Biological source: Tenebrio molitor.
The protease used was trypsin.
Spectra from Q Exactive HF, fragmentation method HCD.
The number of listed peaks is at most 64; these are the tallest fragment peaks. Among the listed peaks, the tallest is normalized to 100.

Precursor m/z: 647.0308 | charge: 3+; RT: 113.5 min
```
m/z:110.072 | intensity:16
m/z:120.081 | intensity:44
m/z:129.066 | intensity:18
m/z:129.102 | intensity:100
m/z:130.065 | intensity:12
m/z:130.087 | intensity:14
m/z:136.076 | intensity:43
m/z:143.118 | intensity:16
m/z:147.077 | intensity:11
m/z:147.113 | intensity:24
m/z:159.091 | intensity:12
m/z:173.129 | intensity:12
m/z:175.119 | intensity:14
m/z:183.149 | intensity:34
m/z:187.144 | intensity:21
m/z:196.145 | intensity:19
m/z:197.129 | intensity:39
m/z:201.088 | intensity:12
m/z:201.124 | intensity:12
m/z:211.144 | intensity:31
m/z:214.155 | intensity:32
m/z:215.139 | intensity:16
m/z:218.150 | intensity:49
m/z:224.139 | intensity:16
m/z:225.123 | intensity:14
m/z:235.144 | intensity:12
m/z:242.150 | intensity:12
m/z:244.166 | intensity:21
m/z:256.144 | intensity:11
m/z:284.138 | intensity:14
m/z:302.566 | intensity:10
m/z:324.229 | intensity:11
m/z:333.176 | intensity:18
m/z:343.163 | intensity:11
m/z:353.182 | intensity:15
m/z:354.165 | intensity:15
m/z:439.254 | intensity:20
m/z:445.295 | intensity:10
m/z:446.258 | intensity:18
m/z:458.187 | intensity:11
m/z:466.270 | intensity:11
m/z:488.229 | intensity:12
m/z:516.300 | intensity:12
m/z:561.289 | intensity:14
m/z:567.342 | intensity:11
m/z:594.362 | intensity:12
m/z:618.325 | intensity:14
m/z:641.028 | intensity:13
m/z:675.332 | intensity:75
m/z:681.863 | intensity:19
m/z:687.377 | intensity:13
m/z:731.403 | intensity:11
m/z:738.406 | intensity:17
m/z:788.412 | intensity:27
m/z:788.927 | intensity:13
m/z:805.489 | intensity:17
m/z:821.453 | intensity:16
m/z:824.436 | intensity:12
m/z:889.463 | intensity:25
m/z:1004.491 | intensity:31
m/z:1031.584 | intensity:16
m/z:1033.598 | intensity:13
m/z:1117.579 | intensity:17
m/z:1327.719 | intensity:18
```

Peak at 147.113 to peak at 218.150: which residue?
Delta = 71.037; match: alanine (A) (residue mass 71.037).

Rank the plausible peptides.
{"QLELKPLLDTINDLDAK": "very high"}

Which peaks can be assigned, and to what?
147.113 y1 | 218.150 y2 | 333.176 y3 | 446.258 y4 | 561.289 y5 | 675.332 y6 | 788.412 y7 | 889.463 y8 | 1004.491 y9 | 1117.579 y10 | 1327.719 y12 | 242.150 b2 | 129.102 y1-H2O | 130.087 y1-NH3 | 201.124 y2-NH3 | 224.139 b2-H2O | 225.123 b2-NH3 | 353.182 b3-H2O | 354.165 b3-NH3 | 466.270 b4-H2O | 594.362 b5-H2O | 805.489 b7-NH3 | 1033.598 b9-NH3 | 738.406 b13-H2O^2+ | 214.155 a2 | 641.028 precursor-H2O^3+ | 183.149 internal PL-CO | 187.144 internal TI-CO | 197.129 internal TI-H2O | 211.144 internal PL | 215.139 internal TI | 324.229 internal PLL | 343.163 internal IND | 439.254 internal PLLD | 458.187 internal NDLD

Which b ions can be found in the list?
b2.